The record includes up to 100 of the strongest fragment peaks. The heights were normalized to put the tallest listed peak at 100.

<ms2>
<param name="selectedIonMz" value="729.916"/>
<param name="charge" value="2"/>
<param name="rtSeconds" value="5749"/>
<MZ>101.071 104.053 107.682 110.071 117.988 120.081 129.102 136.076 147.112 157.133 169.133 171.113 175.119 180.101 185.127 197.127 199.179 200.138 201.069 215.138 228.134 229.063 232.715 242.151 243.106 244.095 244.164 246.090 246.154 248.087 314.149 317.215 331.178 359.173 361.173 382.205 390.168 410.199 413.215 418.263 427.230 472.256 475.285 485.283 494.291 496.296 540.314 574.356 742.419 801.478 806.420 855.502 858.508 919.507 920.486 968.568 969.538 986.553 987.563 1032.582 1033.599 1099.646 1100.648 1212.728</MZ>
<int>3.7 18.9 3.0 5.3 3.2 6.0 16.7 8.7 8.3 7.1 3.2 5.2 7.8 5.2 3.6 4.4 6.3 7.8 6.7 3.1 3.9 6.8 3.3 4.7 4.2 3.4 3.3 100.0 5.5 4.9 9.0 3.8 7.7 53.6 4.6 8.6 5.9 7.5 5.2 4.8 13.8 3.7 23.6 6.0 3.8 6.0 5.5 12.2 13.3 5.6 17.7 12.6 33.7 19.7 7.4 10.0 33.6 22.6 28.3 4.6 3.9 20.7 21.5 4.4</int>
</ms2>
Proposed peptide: MNIIQGNLVGTGLK picked at isotope +1
Confidence in the match: fairly high, 90%
Mods: none
Calculated monoisotopic mass: 1456.8072 Da
Share of listed intensity explained: 63%
Cleavages seen: 10 of 13
Residues whose order the peaks leave open: M1-N2, N7-L8, G12-L13
Labelled peaks: {"y1": 147.11, "y3": 317.22, "y4": 418.26, "y5": 475.29, "y6": 574.36, "y8": 801.48, "y9": 858.51, "y10": 986.55, "y11": 1099.65, "y12": 1212.73, "b2": 246.09, "b3": 359.17, "b4": 472.26, "y1-18": 129.10, "y10-17": 969.54, "b2-17": 229.06, "a3": 331.18, "int. NI-28": 200.14, "int. NI": 228.13, "int. IQGN": 413.22, "Q immonium": 101.07, "M immonium": 104.05, "y10 iso1": 987.56, "y11 iso1": 1100.65}
Likely interfering peptide: LGANAILGVSM(ox)AVAR/2 at m/z 729.91, with b2 171.11, y1 175.12, b3 242.15, y2 246.15, b5 427.23, b6 540.31, y8 806.42, y10 1032.58

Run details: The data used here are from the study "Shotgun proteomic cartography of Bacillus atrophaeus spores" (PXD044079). Derived from Bacillus atrophaeus ATCC 9372. Sample details: strain: ATCC 9372; material: spores; extract: SDS-PAGE single band, trypsin digest. Enzyme used for proteolysis: trypsin. Data were collected on Q Exactive HF.